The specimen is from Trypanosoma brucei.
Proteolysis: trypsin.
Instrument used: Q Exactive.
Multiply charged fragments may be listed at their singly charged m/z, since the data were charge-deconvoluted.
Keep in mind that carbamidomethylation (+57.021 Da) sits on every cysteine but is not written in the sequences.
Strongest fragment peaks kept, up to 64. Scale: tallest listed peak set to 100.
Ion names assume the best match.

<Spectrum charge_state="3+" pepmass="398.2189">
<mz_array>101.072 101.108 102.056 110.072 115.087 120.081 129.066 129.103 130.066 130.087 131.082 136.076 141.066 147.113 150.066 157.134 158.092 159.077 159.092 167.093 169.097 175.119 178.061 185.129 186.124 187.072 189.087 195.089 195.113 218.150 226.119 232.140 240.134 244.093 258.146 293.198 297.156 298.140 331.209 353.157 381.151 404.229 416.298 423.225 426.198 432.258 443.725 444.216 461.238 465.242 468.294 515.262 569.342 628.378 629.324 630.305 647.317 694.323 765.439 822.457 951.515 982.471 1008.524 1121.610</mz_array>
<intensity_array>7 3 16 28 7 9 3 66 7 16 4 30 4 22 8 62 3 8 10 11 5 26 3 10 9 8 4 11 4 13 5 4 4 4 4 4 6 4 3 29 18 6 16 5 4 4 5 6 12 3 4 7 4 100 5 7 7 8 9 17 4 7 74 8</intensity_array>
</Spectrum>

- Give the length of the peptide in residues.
  It contains 11 residues.

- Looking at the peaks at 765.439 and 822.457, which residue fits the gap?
  The peaks are 57.018 apart, matching glycine (G) with residue mass 57.021.

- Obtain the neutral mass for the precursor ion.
  A neutral mass of 1191.635 Da follows from (m/z − 1.00728) × 3.

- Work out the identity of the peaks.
  175.119,y(1) +R
416.298,y(3) +LK
628.378,y(5) +PD
765.439,y(6) +H
822.457,y(7) +G
1008.524,y(9) +GE
1121.610,y(10) +L
185.129,b(2) +AL
158.092,y(1)-NH3
157.134,a(2)
159.077,internal-GE-CO
167.093,internal-GH-CO
187.072,internal-GE
195.089,internal-GH
244.093,internal-GEG
381.151,internal-GEGH
101.108,K immonium
102.056,E immonium
110.072,H immonium

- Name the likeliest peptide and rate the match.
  {"ALGEGHPDLKR": "99%"}